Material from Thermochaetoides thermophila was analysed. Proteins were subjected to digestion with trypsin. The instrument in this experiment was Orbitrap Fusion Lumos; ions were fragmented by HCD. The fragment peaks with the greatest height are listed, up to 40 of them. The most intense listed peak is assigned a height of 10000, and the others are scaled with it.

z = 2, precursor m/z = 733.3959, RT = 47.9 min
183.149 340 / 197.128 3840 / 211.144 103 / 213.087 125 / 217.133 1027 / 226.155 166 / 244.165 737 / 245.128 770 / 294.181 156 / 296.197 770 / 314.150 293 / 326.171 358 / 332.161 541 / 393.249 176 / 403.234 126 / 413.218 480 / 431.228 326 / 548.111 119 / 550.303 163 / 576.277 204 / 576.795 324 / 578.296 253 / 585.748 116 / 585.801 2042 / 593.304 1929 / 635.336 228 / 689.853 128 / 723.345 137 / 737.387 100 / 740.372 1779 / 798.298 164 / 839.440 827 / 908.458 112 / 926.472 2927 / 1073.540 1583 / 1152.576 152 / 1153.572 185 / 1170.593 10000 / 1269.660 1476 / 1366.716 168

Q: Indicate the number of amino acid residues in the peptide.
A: It has 13 residues.

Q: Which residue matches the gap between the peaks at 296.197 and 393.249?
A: The difference is 97.052, which corresponds to proline (P), residue mass 97.053.

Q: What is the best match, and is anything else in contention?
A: VPVPFSVFPSAYR (very strong, 99%)

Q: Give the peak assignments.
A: 593.304 [y5] | 740.372 [y6 +F] | 839.440 [y7 +V] | 926.472 [y8 +S] | 1073.540 [y9 +F] | 1170.593 [y10 +P] | 585.801 [y10²⁺] | 1269.660 [y11 +V] | 635.336 [y11²⁺] | 1366.716 [y12 +P] | 197.128 [b2 +VP] | 296.197 [b3 +V] | 393.249 [b4 +P] | 576.277 [y5-NH3] | 723.345 [y6-NH3] | 908.458 [y8-H2O] | 1152.576 [y10-H2O] | 1153.572 [y10-NH3] | 576.795 [y10-H2O²⁺] | 217.133 [int PF-CO] | 245.128 [int PF] | 294.181 [int PVP] | 314.150 [int PFS-H2O] | 332.161 [int PFS] | 431.228 [int VPFS] | 578.296 [int PFSVF]

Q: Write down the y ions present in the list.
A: y5, y6, y7, y8, y9, y10, y11 and y12.

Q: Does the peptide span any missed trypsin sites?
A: None were missed.